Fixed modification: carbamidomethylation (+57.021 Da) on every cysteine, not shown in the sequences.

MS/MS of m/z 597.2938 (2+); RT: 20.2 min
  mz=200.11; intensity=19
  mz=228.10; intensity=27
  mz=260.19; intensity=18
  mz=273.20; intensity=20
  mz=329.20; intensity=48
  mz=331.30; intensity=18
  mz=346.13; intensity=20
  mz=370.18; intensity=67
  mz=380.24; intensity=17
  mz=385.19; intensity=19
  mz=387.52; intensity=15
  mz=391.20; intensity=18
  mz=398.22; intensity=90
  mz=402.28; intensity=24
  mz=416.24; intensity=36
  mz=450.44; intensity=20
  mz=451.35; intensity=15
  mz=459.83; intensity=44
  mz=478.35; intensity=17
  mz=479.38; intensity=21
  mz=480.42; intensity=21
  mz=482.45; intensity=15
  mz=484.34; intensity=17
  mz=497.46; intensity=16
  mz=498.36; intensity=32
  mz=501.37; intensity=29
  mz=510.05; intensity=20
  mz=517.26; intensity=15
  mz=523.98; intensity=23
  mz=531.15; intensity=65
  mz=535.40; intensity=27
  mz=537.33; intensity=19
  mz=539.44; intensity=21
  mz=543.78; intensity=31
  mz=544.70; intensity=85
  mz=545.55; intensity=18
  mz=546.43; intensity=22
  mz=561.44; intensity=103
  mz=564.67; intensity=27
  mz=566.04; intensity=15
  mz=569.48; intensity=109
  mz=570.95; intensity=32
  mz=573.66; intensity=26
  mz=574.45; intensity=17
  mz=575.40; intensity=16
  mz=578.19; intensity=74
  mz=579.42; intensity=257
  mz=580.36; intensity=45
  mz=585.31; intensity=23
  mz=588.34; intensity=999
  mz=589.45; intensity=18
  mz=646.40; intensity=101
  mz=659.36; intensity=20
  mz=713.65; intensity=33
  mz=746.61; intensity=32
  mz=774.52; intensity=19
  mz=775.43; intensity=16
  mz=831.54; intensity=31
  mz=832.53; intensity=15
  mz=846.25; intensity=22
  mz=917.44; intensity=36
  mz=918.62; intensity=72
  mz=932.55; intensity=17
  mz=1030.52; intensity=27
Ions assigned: y_6 at 646.40, y_8 at 831.54, y_8 2+ at 416.24, y_9 at 918.62, y_9 2+ at 459.83, b_3-NH3 at 346.13, b_8-NH3 at 846.25, b_9-NH3 at 917.44, b_10-NH3 at 1030.52, parent-H2O 2+ at 588.34, y_8 isotope at 832.53
Call: QFSGQDEAALK, 98%
Explained intensity: 43%; Cleavages seen: 3 of 10; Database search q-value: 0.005; From protein: Trigger factor (tig, P80698); Location: 336-346; Taxon: Bacillus subtilis; Measured neutral mass: 1192.573 Da

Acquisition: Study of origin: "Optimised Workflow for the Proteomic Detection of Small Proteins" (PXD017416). Sample organism: Bacillus subtilis subsp. subtilis str. 168. Conditions of this sample: strain: 168 trp+; material: cells (intracellular proteins); extract: Lys-C digest; method: LTQ Orbitrap Elite, CID. Peptide fragmentation: CID. Fragment tolerance: 0.5 m/z.